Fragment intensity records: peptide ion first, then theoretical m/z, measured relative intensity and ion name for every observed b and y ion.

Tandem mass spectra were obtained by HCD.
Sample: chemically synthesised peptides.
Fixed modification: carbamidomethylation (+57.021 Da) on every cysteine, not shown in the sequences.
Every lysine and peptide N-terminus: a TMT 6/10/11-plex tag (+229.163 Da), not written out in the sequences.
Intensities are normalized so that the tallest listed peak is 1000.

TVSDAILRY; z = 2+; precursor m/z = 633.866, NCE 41
182.081=20 y1
331.218=210 b1
338.182=60 y2
430.286=110 b2
451.266=50 y3
517.318=70 b3
543.329=60 b8^2
564.350=30 y4
632.345=1000 b4
635.388=570 y5
703.382=850 b5
750.414=30 y6
816.466=330 b6
837.446=90 y7
929.551=90 b7
936.515=80 y8

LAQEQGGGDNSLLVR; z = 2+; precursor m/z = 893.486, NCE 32
175.119=560 y1
274.187=90 y2
343.254=790 b1
387.271=80 y3
414.291=510 b2
500.355=50 y4
542.350=410 b3
587.388=70 y5
671.393=470 b4
701.430=1000 y6
799.451=370 b5
816.457=50 y7
856.473=120 b6
873.479=70 y8
913.494=110 b7
930.500=100 y9
970.516=70 b8
987.522=430 y10
1085.542=630 b9
1115.580=310 y11
1199.585=70 b10
1244.623=330 y12
1286.617=130 b11
1372.682=280 y13
1399.702=150 b12
1443.719=660 y14
1512.786=140 b13
1611.854=200 b14

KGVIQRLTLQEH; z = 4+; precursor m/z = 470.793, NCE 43
156.077=1000 y1
285.119=50 y2
294.218=50 b1^2
322.728=90 b2^2
372.263=310 b3^2
380.925=110 b6^3
413.178=20 y3
428.805=210 b4^2
452.303=80 b8^3
489.997=50 b9^3
492.834=130 b5^2
532.684=100 b10^3
570.885=40 b6^2
575.698=10 b11^3
627.427=20 b7^2
644.450=10 b2
677.950=60 b8^2
734.492=30 b9^2
743.518=30 b3
798.522=20 b10^2

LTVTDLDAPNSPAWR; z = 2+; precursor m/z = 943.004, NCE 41
175.119=400 y1
343.254=590 b1
361.198=80 y2
414.212=30 y7^2
432.235=20 y3
444.302=550 b2
529.288=250 y4
543.370=210 b3
616.320=110 y5
644.418=100 b4
730.363=30 y6
759.445=450 b5
827.416=190 y7
872.529=60 b6
898.453=1000 y8
987.556=350 b7
1013.480=40 y9
1058.593=120 b8
1126.564=170 y10
1241.591=30 y11
1342.639=40 y12
1441.707=20 y13
1542.755=30 y14

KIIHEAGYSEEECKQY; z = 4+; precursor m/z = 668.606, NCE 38
182.081=250 y1
294.218=50 b1^2
310.140=60 y2
317.557=70 b4^3
350.760=70 b2^2
360.571=160 b5^3
384.250=140 b6^3
403.257=290 b7^3
407.302=340 b3^2
475.831=610 b4^2
486.622=120 b9^3
529.636=60 b10^3
540.352=710 b5^2
572.650=40 b11^3
575.871=450 b6^2
587.428=80 b1
604.382=1000 b7^2
667.398=230 y3
685.913=390 b8^2
700.512=100 b2
729.429=170 b9^2
788.094=50 b14^3
793.951=200 b10^2
813.596=120 b3
827.428=250 y4
858.472=140 b11^2
922.993=60 b12^2
956.471=100 y5

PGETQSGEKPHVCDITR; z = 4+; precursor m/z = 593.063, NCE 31
175.119=357 y1
382.192=122 y6^2
384.244=61 b2
389.251=255 y3
450.721=112 y7^2
452.254=326 y9^3
499.248=408 y8^2
504.278=173 y4
513.287=418 b3
536.291=847 b11^3
543.286=173 y12^3
569.314=388 b12^3
585.972=61 y13^3
614.335=326 b4
619.654=92 y14^3
622.658=82 b13^3
661.000=347 b14^3
664.308=612 y5
677.877=122 y9^2
686.877=1000 b9^2
698.695=122 b15^3
732.377=275 b16^3
742.393=316 b5
763.377=449 y6
770.909=306 y11^2
803.933=388 b11^2
814.425=867 y12^2
829.425=71 b6
878.454=112 y13^2
900.436=122 y7
997.488=316 y8
1015.489=194 b8

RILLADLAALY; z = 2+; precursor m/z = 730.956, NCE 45
182.081=40 y1
295.165=20 y2
386.271=30 b1
398.784=30 b5^2
456.297=1000 b6^2
499.355=20 b2
512.839=130 b7^2
548.358=70 b8^2
612.439=10 b3
725.523=20 b4
796.561=20 b5
911.588=180 b6
1024.672=20 b7
1095.709=20 b8

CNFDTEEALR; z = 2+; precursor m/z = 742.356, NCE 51
175.119=1000 y1
288.203=90 y2
359.240=220 y3
390.201=400 b1
488.283=110 y4
504.244=460 b2
617.325=30 y5
651.312=130 b3
718.373=100 y6
766.339=550 b4
867.387=70 b5
996.429=50 b6

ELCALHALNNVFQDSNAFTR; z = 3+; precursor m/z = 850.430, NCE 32
175.119=180 y1
276.167=30 y2
359.213=60 b1
423.235=70 y3
472.297=50 b2
477.257=1000 b6^2
494.272=50 y4
512.776=810 b7^2
569.318=290 b8^2
626.339=360 b9^2
632.328=60 b3
683.361=510 b10^2
695.347=260 y6
703.365=340 b4
732.895=430 b11^2
806.429=90 b12^2
810.374=210 y7
816.449=890 b5
867.421=60 y15^2
938.433=210 y8
953.508=120 b6
1024.545=90 b7
1085.501=650 y9
1184.569=140 y10
1298.612=140 y11
1412.655=220 y12
1525.739=160 y13
1596.776=80 y14

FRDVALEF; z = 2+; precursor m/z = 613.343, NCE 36
166.086=538 y1
295.129=54 y2
374.221=215 b4^2
377.239=54 b1
409.740=688 b5^2
466.282=763 b6^2
530.803=1000 b7^2
533.340=65 b2
648.367=183 b3
747.435=161 b4
818.472=527 b5
849.446=43 y7
931.556=280 b6
1060.599=151 b7

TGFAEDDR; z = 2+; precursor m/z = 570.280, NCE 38
175.119=590 y1
290.146=1000 y2
331.218=100 b1
388.239=80 b2
405.173=80 y3
535.308=160 b3
605.253=20 y5
606.345=140 b4
735.387=130 b5
809.342=80 y7
850.414=430 b6
965.441=150 b7